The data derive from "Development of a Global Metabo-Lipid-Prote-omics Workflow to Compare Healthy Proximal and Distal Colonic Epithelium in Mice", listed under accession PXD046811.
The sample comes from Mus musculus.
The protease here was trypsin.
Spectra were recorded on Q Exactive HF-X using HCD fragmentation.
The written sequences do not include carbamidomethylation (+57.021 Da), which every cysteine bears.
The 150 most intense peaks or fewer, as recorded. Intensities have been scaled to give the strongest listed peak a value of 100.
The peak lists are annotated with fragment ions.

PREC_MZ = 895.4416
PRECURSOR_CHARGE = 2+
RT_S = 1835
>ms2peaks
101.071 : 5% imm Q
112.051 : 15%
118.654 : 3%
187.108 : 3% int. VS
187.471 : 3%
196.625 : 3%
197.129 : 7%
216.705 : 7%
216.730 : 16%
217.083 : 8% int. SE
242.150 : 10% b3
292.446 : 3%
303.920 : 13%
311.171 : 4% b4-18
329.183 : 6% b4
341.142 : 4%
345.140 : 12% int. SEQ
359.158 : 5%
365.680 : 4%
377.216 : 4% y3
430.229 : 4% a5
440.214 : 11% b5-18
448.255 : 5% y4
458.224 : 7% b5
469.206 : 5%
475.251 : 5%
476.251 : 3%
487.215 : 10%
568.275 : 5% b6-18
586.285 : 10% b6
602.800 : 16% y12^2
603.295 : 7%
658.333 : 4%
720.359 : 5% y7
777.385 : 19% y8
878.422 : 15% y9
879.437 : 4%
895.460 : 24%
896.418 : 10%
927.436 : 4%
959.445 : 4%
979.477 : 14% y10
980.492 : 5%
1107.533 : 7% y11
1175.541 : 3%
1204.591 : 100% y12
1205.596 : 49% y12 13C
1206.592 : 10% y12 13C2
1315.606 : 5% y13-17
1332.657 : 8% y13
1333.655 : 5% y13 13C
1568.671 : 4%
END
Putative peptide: AAVSEQPQTTGGSQATTR
Estimated probability: 0.99
Formula: C71H120N24O30
Precursor mass error: +4.7 ppm
Share of listed intensity explained: 66%
Backbone bonds with an ion: 11 of 17
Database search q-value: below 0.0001
Protein match: Ladinin-1 (Lad1, P57016)
Location: 300-317
Taxon: Mus musculus
Measured neutral mass: 1788.869 Da
Order taken from the database: A1-V3, G12-Q14, T16-R18